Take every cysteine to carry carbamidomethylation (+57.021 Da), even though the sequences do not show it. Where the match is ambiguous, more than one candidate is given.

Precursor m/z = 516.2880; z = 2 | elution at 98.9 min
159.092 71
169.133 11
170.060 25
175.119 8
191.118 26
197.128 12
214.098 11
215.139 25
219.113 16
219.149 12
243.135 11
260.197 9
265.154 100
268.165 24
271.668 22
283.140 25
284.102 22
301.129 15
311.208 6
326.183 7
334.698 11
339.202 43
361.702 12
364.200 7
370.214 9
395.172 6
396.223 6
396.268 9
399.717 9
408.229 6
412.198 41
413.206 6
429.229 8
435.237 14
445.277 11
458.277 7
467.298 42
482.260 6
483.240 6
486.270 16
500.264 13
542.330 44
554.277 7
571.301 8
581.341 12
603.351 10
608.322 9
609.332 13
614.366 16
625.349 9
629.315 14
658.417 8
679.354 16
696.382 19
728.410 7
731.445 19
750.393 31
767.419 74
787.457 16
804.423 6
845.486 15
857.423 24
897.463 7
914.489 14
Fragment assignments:
imm W: 159.092
int PV-CO: 169.133
int AF-CO: 191.118
int PV: 197.128
int AF: 219.113
y2: 265.154
int PVA: 268.165
b2-NH3: 284.102
b2: 301.129
int PVAA: 339.202
b3-NH3: 412.198
int PVAAF: 486.270
y6: 603.351
b5-NH3: 608.322
b5: 625.349
b6-NH3: 679.354
b6: 696.382
y7: 731.445
b7-NH3: 750.393
b7: 767.419
y8: 845.486
b8-NH3: 897.463
b8: 914.489
Candidate: WNKPVAAFV
Match probability: 0.99
Alternatives: none
PTMs: none
Precursor error: +1.4 ppm
Share of listed intensity explained: 54%
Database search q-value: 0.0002
Source protein: Succinyl-CoA ligase alpha subunit (sucD1, O67729)
Location: 267-275
Taxon: Aquifex aeolicus
Precursor neutral mass: 1030.561 Da
Peptide ends: one end was not made by the enzyme
Residues the ladder does not order: P4-V5

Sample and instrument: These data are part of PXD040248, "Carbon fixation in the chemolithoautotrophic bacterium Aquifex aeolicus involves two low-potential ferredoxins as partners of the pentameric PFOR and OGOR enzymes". The sample was sourced from Aquifex aeolicus. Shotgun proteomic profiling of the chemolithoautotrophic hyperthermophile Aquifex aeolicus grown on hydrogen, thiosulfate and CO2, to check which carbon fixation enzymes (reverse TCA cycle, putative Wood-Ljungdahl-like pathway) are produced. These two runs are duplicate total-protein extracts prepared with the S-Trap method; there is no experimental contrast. The sample: strain: VF5; material: cells; medium: SME mineral medium with thiosulfate under H2/CO2; time: late exponential phase; extract: total protein extract (5% SDS), S-Trap digestion. Protein digestion was performed with trypsin. Peptides were fragmented with HCD and the spectra were recorded on Q Exactive.